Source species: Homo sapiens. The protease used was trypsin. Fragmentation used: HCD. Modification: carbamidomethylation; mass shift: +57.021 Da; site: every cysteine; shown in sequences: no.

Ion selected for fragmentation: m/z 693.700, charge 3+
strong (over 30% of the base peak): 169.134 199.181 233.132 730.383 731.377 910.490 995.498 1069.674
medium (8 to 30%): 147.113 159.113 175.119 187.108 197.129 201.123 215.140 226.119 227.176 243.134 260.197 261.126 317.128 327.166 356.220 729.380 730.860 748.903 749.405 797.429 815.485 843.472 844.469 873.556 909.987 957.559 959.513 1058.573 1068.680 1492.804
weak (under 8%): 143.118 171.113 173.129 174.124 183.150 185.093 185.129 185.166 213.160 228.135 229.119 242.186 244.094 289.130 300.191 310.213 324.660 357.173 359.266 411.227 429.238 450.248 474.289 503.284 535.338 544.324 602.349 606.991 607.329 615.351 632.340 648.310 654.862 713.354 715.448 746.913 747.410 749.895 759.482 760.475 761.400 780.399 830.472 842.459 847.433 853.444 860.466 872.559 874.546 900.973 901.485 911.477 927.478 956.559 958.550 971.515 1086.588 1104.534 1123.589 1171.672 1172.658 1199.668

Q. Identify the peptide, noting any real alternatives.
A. M[Oxidation]LPQTPSHLVEDLQDVIK (confidence 99%)

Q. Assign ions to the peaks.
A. 233.132 = a2 | 910.490 = y16^2 13C | 909.987 = y16^2 | 261.126 = b2 | 147.113 = y1 | 327.166 = internal PQT | 1058.573 = y9 | 797.429 = y14^2 | 197.129 = b2-64 | 260.197 = y2 | 730.860 = b13-17^2 | 959.513 = y8 | 1492.804 = y13 | 648.310 = internal PQTPSH | 901.485 = y16-17^2 | 747.410 = y13^2 13C | 1171.672 = y10 | 830.472 = y7 | 607.329 = y16^3 13C | 715.448 = y6 | 746.913 = y13^2 | 654.862 = y11^2 | 900.973 = y16-18^2 | 359.266 = y3 | 602.349 = y5 | 474.289 = y4 | 242.186 = y2-18 | 606.991 = y16^3
Likely also present: SVLELIPELNEK [z=2] - 187.108 = b2 | 300.191 = b3 | 429.238 = b4 | 503.284 = y4 | 729.380 = y6 | 842.459 = y7